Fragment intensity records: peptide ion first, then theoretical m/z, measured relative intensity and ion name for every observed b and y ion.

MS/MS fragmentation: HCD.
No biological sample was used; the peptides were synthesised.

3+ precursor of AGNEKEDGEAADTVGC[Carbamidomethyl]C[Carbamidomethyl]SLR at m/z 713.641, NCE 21
mz 175.119 abund 4 (y1),
mz 288.203 abund 2 (y2),
mz 348.152 abund 2 (y5²⁺),
mz 372.151 abund 1 (b4),
mz 375.235 abund 3 (y3),
mz 376.663 abund 3 (y6²⁺),
mz 426.197 abund 8 (y7²⁺),
mz 465.694 abund 3 (b9²⁺),
mz 476.721 abund 6 (y8²⁺),
mz 501.212 abund 14 (b10²⁺),
mz 534.234 abund 5 (y9²⁺),
mz 535.266 abund 7 (y4),
mz 536.731 abund 10 (b11²⁺),
mz 569.753 abund 3 (y10²⁺),
mz 594.244 abund 18 (b12²⁺),
mz 605.271 abund 2 (y11²⁺),
mz 629.289 abund 2 (b6),
mz 644.768 abund 46 (b13²⁺),
mz 694.302 abund 12 (b14²⁺),
mz 695.296 abund 17 (y5),
mz 722.813 abund 7 (b15²⁺),
mz 744.316 abund 2 (b7),
mz 752.318 abund 100 (y6),
mz 802.828 abund 1 (b16²⁺),
mz 851.386 abund 18 (y7),
mz 882.844 abund 2 (b17²⁺),
mz 930.380 abund 7 (b9),
mz 952.434 abund 9 (y8),
mz 1001.417 abund 6 (b10),
mz 1067.461 abund 9 (y9),
mz 1072.454 abund 5 (b11),
mz 1138.498 abund 2 (y10),
mz 1187.481 abund 4 (b12),
mz 1288.529 abund 4 (b13),
mz 1387.597 abund 1 (b14)

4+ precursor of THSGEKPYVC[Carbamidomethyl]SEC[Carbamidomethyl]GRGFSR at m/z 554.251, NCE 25
mz 239.114 abund 23 (b2),
mz 525.566 abund 10 (y13³⁺),
mz 608.253 abund 10 (y10²⁺),
mz 630.286 abund 7 (y16³⁺),
mz 657.788 abund 7 (y11²⁺),
mz 659.297 abund 100 (y17³⁺),
mz 739.319 abund 3 (y12²⁺),
mz 787.846 abund 13 (y13²⁺)

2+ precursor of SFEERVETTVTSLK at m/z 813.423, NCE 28
mz 147.113 abund 62 (y1),
mz 235.108 abund 9 (b2),
mz 260.197 abund 51 (y2),
mz 347.229 abund 56 (y3),
mz 364.150 abund 5 (b3),
mz 448.277 abund 74 (y4),
mz 540.254 abund 10 (b9²⁺),
mz 547.345 abund 6 (y5),
mz 567.330 abund 45 (y10²⁺),
mz 589.788 abund 19 (b10²⁺),
mz 631.851 abund 100 (y11²⁺),
mz 640.312 abund 23 (b11²⁺),
mz 648.393 abund 5 (y6),
mz 649.294 abund 5 (b5),
mz 696.372 abund 4 (y12²⁺),
mz 748.362 abund 8 (b6),
mz 749.440 abund 19 (y7),
mz 877.405 abund 33 (b7),
mz 878.483 abund 8 (y8),
mz 977.551 abund 9 (y9),
mz 978.453 abund 8 (b8),
mz 1079.500 abund 44 (b9),
mz 1178.569 abund 74 (b10),
mz 1279.616 abund 58 (b11),
mz 1366.649 abund 69 (b12),
mz 1479.733 abund 77 (b13)

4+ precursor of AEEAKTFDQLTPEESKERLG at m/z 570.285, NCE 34
mz 189.123 abund 1 (y2),
mz 201.087 abund 41 (b2),
mz 301.685 abund 1 (y5²⁺),
mz 330.130 abund 5 (b3),
mz 345.224 abund 4 (y3),
mz 348.849 abund 3 (y9³⁺),
mz 382.531 abund 1 (y10³⁺),
mz 401.167 abund 1 (b4),
mz 409.722 abund 2 (y7²⁺),
mz 474.267 abund 12 (y4),
mz 522.770 abund 100 (y9²⁺),
mz 573.293 abund 36 (y10²⁺),
mz 602.362 abund 6 (y5),
mz 626.658 abund 5 (y16³⁺),
mz 629.836 abund 5 (y11²⁺),
mz 650.337 abund 4 (y17³⁺),
mz 689.394 abund 20 (y6),
mz 693.352 abund 4 (y18³⁺),
mz 693.865 abund 3 (y12²⁺),
mz 751.378 abund 4 (y13²⁺),
mz 818.437 abund 22 (y7),
mz 824.912 abund 4 (y14²⁺),
mz 875.436 abund 5 (y15²⁺),
mz 892.405 abund 4 (b8),
mz 947.479 abund 14 (y8),
mz 1020.463 abund 3 (b9),
mz 1044.532 abund 60 (y9),
mz 1145.580 abund 10 (y10),
mz 1258.664 abund 1 (y11)

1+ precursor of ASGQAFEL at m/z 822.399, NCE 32
mz 159.076 abund 37 (b2),
mz 216.098 abund 7 (b3),
mz 261.145 abund 9 (y2),
mz 344.156 abund 100 (b4),
mz 408.213 abund 9 (y3),
mz 415.194 abund 72 (b5),
mz 479.250 abund 3 (y4),
mz 562.262 abund 28 (b6),
mz 607.309 abund 1 (y5),
mz 691.305 abund 12 (b7)

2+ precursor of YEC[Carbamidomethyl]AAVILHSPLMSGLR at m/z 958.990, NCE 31
mz 175.119 abund 10 (y1),
mz 293.113 abund 12 (b2),
mz 345.224 abund 3 (y3),
mz 432.257 abund 2 (y4),
mz 453.144 abund 17 (b3),
mz 499.266 abund 4 (y9²⁺),
mz 524.181 abund 10 (b4),
mz 555.808 abund 2 (y10²⁺),
mz 563.297 abund 3 (y5),
mz 595.218 abund 32 (b5),
mz 612.350 abund 7 (y11²⁺),
mz 661.884 abund 6 (y12²⁺),
mz 694.286 abund 23 (b6),
mz 697.403 abund 5 (y13²⁺),
mz 732.921 abund 6 (y14²⁺),
mz 773.434 abund 40 (y7),
mz 807.371 abund 11 (b7),
mz 812.937 abund 14 (y15²⁺),
mz 860.466 abund 60 (y8),
mz 877.458 abund 6 (y16²⁺),
mz 920.455 abund 5 (b8),
mz 997.525 abund 100 (y9),
mz 1057.514 abund 8 (b9),
mz 1110.609 abund 94 (y10),
mz 1144.546 abund 11 (b10),
mz 1223.693 abund 83 (y11),
mz 1322.761 abund 34 (y12),
mz 1393.798 abund 22 (y13),
mz 1464.836 abund 10 (y14),
mz 1624.866 abund 6 (y15),
mz 1742.860 abund 2 (b16)

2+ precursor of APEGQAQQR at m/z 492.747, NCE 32
mz 169.097 abund 22 (b2),
mz 175.119 abund 8 (y1),
mz 298.140 abund 4 (b3),
mz 303.178 abund 7 (y2),
mz 355.161 abund 2 (b4),
mz 431.236 abund 10 (y3),
mz 457.228 abund 65 (y8²⁺),
mz 483.220 abund 3 (b5),
mz 502.273 abund 26 (y4),
mz 630.332 abund 10 (y5),
mz 687.353 abund 100 (y6),
mz 816.396 abund 96 (y7),
mz 913.449 abund 11 (y8)